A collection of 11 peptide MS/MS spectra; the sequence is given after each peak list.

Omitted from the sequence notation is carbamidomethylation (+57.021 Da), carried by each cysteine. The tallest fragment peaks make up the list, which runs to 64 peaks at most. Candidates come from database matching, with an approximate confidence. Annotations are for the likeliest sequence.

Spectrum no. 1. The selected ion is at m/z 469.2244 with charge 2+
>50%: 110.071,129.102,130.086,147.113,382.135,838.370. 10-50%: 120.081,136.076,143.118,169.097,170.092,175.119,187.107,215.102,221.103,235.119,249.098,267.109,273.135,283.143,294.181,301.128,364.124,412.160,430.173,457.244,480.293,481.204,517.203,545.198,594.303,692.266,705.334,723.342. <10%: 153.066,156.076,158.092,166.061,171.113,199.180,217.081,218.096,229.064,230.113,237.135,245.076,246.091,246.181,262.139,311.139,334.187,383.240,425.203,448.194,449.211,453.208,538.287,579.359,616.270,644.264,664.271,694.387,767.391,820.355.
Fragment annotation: 147.11 -> y1+ +K; 294.18 -> y2+ +F; 457.24 -> y3+ +Y; 594.30 -> y4+ +H; 723.34 -> y5+ +E; 838.37 -> y6+ +D; 215.10 -> b2+ +VD; 481.20 -> b4+ +EH; 644.26 -> b5+ +Y; 129.10 -> y1-H2O+; 130.09 -> y1-NH3+; 705.33 -> y5-H2O+; 820.36 -> y6-H2O+; 187.11 -> a2+; 453.21 -> a4+; 616.27 -> a5+; 217.08 -> int(DE-CO); 245.08 -> int(DE); 249.10 -> int(EH-H2O); 267.11 -> int(EH); 273.14 -> int(HY-CO); 283.14 -> int(YF-CO); 301.13 -> int(HY); 311.14 -> int(YF); 364.12 -> int(DEH-H2O); 382.14 -> int(DEH); 412.16 -> int(EHY-H2O); 430.17 -> int(EHY); 448.19 -> int(HYF); 545.20 -> int(DEHY); 110.07 -> imm(H); 120.08 -> imm(F); 136.08 -> imm(Y)
Candidate: VDEHYFK (prob. 0.99)
Share of listed intensity explained: 76%
Backbone bonds with an ion: 6 of 6
Source protein: SFRICE_009590 (SFRICE_009590, A0A2H1V5Z4)
Protein positions: 274-280
Protein's organism: Spodoptera frugiperda
Neutral mass: 936.434 Da

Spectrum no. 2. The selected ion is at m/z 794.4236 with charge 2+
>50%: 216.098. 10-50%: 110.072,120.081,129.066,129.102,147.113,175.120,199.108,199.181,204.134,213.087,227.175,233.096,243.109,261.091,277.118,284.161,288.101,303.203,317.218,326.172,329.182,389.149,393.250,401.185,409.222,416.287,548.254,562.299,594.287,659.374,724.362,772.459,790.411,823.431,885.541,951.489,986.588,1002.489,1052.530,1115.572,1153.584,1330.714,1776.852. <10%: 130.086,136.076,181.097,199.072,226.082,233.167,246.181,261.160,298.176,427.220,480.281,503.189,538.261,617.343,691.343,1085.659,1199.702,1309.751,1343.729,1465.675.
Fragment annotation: 147.11 -> y1+ +K; 246.18 -> y2+ +V; 303.20 -> y3+ +G; 416.29 -> y4+ +L; 659.37 -> y6+ +NE; 772.46 -> y7+ +L; 885.54 -> y8+ +I; 986.59 -> y9+ +T; 1085.66 -> y10+ +V; 1199.70 -> y11+ +N; 261.09 -> b2+ +ME; 389.15 -> b3+ +Q; 503.19 -> b4+ +N; 129.10 -> y1-H2O+; 130.09 -> y1-NH3+; 1309.75 -> y12-H2O+; 233.10 -> a2+
Candidate: MEQNVTILNELGVK (prob. 0.99)
Share of listed intensity explained: 24%
Backbone bonds with an ion: 11 of 13
Neutral mass: 1586.833 Da

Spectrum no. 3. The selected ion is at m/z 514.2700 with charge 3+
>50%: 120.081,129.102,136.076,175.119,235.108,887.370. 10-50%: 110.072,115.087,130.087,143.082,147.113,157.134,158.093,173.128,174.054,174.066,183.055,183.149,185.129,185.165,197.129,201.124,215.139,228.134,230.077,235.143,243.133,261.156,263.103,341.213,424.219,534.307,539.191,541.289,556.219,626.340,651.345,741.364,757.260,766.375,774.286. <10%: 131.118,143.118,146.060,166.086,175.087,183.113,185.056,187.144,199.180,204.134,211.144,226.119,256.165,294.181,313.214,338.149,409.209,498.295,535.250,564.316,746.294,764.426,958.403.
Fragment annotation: 175.12 -> y1+ +R; 626.34 -> y5+; 741.36 -> y6+ +D; 243.13 -> b2+ +LE; 158.09 -> y1-NH3+; 215.14 -> a2+; 110.07 -> imm(H)
Candidate: LEELTTLDLSHNR (prob. 0.90)
Share of listed intensity explained: 17%
Backbone bonds with an ion: 4 of 12
Neutral mass: 1539.788 Da

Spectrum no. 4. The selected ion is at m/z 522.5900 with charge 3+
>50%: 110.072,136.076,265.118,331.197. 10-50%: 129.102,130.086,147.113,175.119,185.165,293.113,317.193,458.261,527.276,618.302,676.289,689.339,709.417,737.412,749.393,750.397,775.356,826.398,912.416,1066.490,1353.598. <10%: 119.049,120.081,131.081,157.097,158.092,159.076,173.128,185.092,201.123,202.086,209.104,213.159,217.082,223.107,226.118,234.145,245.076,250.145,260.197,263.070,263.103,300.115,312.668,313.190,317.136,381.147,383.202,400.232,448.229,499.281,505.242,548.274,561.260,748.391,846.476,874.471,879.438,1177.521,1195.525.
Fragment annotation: 175.12 -> y1+ +R; 317.19 -> y3+ +AA; 561.26 -> y5+ +ED; 676.29 -> y6+ +D; 775.36 -> y7+ +V; 912.42 -> y8+ +H; 505.24 -> y9++ +P; 1066.49 -> y10+ +G; 1195.53 -> y11+ +E; 1353.60 -> y13+ +SA; 213.16 -> b2+ +VI; 158.09 -> y1-NH3+; 1177.52 -> y11-H2O+; 185.17 -> a2+; 110.07 -> imm(H)
Candidate: VISAEGPHVDEDAAR (prob. 0.99)
Share of listed intensity explained: 27%
Backbone bonds with an ion: 10 of 14
Neutral mass: 1564.748 Da

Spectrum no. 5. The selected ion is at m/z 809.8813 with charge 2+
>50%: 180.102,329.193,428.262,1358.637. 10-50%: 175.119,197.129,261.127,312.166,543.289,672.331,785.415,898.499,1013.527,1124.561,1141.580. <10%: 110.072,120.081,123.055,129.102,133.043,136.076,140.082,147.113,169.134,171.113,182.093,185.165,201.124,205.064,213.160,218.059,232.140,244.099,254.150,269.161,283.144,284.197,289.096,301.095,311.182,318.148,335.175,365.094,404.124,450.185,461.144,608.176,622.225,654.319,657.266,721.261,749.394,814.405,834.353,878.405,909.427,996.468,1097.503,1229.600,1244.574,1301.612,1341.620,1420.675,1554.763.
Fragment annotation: 175.12 -> y1+ +R; 232.14 -> y2+ +G; 329.19 -> y3+ +P; 428.26 -> y4+ +V; 543.29 -> y5+ +D; 672.33 -> y6+ +E; 785.42 -> y7+ +L; 898.50 -> y8+ +L; 1013.53 -> y9+ +D; 1141.58 -> y10+ +Q; 1301.61 -> y11+ +C; 1358.64 -> y12+ +G; 261.13 -> b2+ +LM[+15.9949]; 318.15 -> b3+ +G; 721.26 -> b6+ +CQD; 834.35 -> b7+ +L; 311.18 -> y3-H2O+; 312.17 -> y3-NH3+; 654.32 -> y6-H2O+; 1124.56 -> y10-NH3+; 1341.62 -> y12-NH3+; 197.13 -> b2-CH4SO+; 254.15 -> b3-CH4SO+; 657.27 -> b6-CH4SO+; 205.06 -> int(M[+15.9949]G); 218.06 -> int(GC); 289.10 -> int(CQ); 365.09 -> int(M[+15.9949]GC); 404.12 -> int(CQD); 461.14 -> int(GCQD); 133.04 -> imm(C(cam))
Candidate: LM[+15.9949]GCQDLLEDVPGR (prob. 0.99)
Share of listed intensity explained: 70%
Backbone bonds with an ion: 12 of 13
Neutral mass: 1617.748 Da

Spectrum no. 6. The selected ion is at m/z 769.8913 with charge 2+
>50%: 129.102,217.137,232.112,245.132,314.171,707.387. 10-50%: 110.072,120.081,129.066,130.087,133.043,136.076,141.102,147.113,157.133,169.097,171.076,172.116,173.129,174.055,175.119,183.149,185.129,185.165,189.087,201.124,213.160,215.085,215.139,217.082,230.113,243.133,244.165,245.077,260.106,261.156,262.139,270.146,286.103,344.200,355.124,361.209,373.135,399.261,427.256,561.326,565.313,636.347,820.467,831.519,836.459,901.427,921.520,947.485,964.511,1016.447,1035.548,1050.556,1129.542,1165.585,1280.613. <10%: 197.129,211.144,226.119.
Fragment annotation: 147.11 -> y1+ +K; 262.14 -> y2+ +D; 361.21 -> y3+ +V; 561.33 -> y5+ +SI; 836.46 -> y7+ +QF; 964.51 -> y8+ +Q; 1035.55 -> y9+ +A; 217.08 -> b2+ +TD; 129.10 -> y1-H2O+; 130.09 -> y1-NH3+; 947.49 -> y8-NH3+; 286.10 -> b3-H2O+; 373.14 -> b4-H2O+; 189.09 -> a2+; 120.08 -> imm(F)
Candidate: TDSSLAQQFSIVDK (prob. 0.99)
Share of listed intensity explained: 25%
Backbone bonds with an ion: 8 of 13
Neutral mass: 1537.768 Da

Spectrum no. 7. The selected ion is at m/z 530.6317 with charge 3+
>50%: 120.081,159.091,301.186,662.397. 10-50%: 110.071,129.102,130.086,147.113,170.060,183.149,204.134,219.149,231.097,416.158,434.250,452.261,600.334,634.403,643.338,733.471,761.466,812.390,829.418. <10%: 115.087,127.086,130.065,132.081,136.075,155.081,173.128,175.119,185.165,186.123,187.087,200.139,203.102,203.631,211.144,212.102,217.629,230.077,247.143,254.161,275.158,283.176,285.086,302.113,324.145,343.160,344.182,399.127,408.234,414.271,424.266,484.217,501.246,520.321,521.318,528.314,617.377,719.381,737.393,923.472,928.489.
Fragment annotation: 147.11 -> y1+ +K; 204.13 -> y2+ +G; 301.19 -> y3+ +P; 414.27 -> y4+ +L; 528.31 -> y5+ +N; 643.34 -> y6+ +D; 829.42 -> y7+ +W; 928.49 -> y8+ +V; 254.16 -> b2+ +RP; 452.26 -> b4+ +PT; 275.16 -> b5++ +P; 662.40 -> b6+ +L; 761.47 -> b7+ +V; 129.10 -> y1-H2O+; 130.09 -> y1-NH3+; 186.12 -> y2-H2O+; 283.18 -> y3-H2O+; 812.39 -> y7-NH3+; 434.25 -> b4-H2O+; 217.63 -> b4-H2O++; 424.27 -> a4+; 634.40 -> a6+; 733.47 -> a7+; 127.09 -> int(PG-CO); 155.08 -> int(PG); 183.15 -> int(PL-CO); 211.14 -> int(PL); 230.08 -> int(DN); 302.11 -> int(WD); 343.16 -> int(DNL); 416.16 -> int(WDN); 159.09 -> imm(W)
Candidate: RPPTPLVWDNLPGK (prob. 0.99)
Share of listed intensity explained: 69%
Backbone bonds with an ion: 11 of 13
Source protein: SUMO-activating enzyme subunit (LOC118272617, A0A2H1V9X0)
Protein positions: 278-291
Protein's organism: Spodoptera frugiperda
Neutral mass: 1588.873 Da

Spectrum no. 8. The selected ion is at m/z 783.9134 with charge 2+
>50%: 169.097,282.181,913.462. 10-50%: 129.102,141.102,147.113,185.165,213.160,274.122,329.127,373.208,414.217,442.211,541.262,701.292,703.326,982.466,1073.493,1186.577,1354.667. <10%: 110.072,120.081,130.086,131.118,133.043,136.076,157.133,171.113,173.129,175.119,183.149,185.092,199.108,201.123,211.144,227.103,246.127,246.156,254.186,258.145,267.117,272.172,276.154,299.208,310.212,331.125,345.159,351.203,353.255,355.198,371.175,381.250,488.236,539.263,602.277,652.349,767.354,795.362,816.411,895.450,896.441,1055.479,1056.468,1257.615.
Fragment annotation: 147.11 -> y1+ +K; 276.15 -> y2+ +E; 373.21 -> y3+ +P; 488.24 -> y4+ +D; 602.28 -> y5+ +N; 703.33 -> y6+ +T; 816.41 -> y7+ +L; 913.46 -> y8+ +P; 1073.49 -> y9+ +C; 1186.58 -> y10+ +L; 1257.62 -> y11+ +A; 1354.67 -> y12+ +P; 213.16 -> b2+ +VL; 310.21 -> b3+ +P; 381.25 -> b4+ +A; 129.10 -> y1-H2O+; 130.09 -> y1-NH3+; 258.15 -> y2-H2O+; 355.20 -> y3-H2O+; 895.45 -> y8-H2O+; 896.44 -> y8-NH3+; 1055.48 -> y9-H2O+; 1056.47 -> y9-NH3+; 185.17 -> a2+; 353.26 -> a4+; 141.10 -> int(PA-CO); 169.10 -> int(PA); 183.15 -> int(LP-CO); 199.11 -> int(PE-CO); 211.14 -> int(LP); 227.10 -> int(PE); 246.13 -> int(LC-CO); 274.12 -> int(LC); 282.18 -> int(LPA); 331.13 -> int(TND); 345.16 -> int(ALC); 371.18 -> int(LCP); 442.21 -> int(PALC); 539.26 -> int(PALCP); 541.26 -> int(PLTND); 652.35 -> int(PALCPL); 133.04 -> imm(C(cam))
Candidate: VLPALCPLTNDPEK (prob. 0.99)
Share of listed intensity explained: 84%
Backbone bonds with an ion: 12 of 13
Source protein: N-terminal kinase-like protein (LOC118275286, A0A2H1W7J0)
Protein positions: 510-523
Protein's organism: Spodoptera frugiperda
Neutral mass: 1565.812 Da

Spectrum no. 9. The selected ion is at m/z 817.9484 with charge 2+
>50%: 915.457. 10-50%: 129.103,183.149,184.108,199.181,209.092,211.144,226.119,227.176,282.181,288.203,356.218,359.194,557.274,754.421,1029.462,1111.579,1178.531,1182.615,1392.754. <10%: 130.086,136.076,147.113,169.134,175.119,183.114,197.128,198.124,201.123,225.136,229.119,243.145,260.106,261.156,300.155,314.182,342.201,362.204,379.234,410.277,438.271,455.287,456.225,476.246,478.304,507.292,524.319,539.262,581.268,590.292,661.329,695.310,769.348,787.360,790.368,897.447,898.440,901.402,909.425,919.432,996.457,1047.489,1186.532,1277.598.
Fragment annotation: 147.11 -> y1+ +K; 359.19 -> y3+ +PD; 915.46 -> y8+; 1111.58 -> y10+ +PV; 1182.62 -> y11+ +A; 1392.75 -> y13+ +PL; 243.15 -> b2+ +NK; 524.32 -> b5+ +PLA; 129.10 -> y1-H2O+; 130.09 -> y1-NH3+; 897.45 -> y8-H2O+; 898.44 -> y8-NH3+; 225.14 -> b2-H2O+; 226.12 -> b2-NH3+; 507.29 -> b5-NH3+; 282.18 -> int(PLA); 379.23 -> int(PLAP); 410.28 -> int(KPLA); 456.23 -> int(PPNF); 478.30 -> int(PLAPV); 557.27 -> int(PPNFT)
Candidate: NKPLAPVPPNFTPDK (prob. 0.90)
Share of listed intensity explained: 45%
Backbone bonds with an ion: 6 of 14
Neutral mass: 1633.882 Da

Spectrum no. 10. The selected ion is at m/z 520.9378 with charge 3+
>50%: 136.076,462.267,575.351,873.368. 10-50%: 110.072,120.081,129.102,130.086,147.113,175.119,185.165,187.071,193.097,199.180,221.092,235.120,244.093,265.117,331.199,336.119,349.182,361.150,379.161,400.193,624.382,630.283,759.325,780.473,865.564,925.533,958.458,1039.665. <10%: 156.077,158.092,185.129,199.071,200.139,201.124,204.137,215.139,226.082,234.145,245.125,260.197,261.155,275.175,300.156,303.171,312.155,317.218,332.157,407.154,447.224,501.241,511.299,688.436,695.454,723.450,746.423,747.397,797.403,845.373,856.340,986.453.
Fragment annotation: 175.12 -> y1+ +R; 349.18 -> y3+ +SS; 462.27 -> y4+ +L; 575.35 -> y5+ +I; 688.44 -> y6+ +I; 400.19 -> b3+ +RQD; 501.24 -> b4+ +T; 630.28 -> b5+ +E; 759.33 -> b6+ +E; 873.37 -> b7+ +N; 986.45 -> b8+ +I; 158.09 -> y1-NH3+; 245.13 -> y2-NH3+; 332.16 -> y3-NH3+; 856.34 -> b7-NH3+; 845.37 -> a7+; 958.46 -> a8+
Candidate: RQDTEENIILSSR (prob. 0.99)
Share of listed intensity explained: 31%
Backbone bonds with an ion: 9 of 12
Neutral mass: 1559.792 Da

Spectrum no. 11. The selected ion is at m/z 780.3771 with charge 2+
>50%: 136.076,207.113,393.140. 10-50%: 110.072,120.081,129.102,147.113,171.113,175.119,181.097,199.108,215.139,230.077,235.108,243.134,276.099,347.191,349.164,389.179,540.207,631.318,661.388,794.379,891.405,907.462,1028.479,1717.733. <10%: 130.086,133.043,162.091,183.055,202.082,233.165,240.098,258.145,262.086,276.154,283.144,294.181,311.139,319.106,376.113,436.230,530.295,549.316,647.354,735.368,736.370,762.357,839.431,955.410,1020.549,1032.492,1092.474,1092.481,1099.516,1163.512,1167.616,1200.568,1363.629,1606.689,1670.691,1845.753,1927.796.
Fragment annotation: 147.11 -> y1+ +K; 631.32 -> y6+; 794.38 -> y7+ +Y; 907.46 -> y8+ +I; 1020.55 -> y9+ +I; 1167.62 -> y10+ +F; 230.08 -> b2+ +ND; 393.14 -> b3+ +Y; 540.21 -> b4+ +F; 129.10 -> y1-H2O+; 130.09 -> y1-NH3+; 258.15 -> y2-NH3+; 389.18 -> y7-NH3++; 376.11 -> b3-NH3+; 202.08 -> a2+; 120.08 -> imm(F); 136.08 -> imm(Y)
Candidate: NDYFIIYGNANQK (prob. 0.99)
Share of listed intensity explained: 37%
Backbone bonds with an ion: 7 of 12
Neutral mass: 1558.740 Da

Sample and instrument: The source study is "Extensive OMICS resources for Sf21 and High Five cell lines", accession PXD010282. Organisms in this study: Spodoptera frugiperda and Trichoplusia ni. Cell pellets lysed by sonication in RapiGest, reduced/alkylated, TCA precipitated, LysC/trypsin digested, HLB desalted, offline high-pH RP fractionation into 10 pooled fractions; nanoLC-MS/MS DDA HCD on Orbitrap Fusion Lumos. Digestion protease: trypsin. Processing: isotope clusters collapsed and converted to charge 1; other peaks left as measured.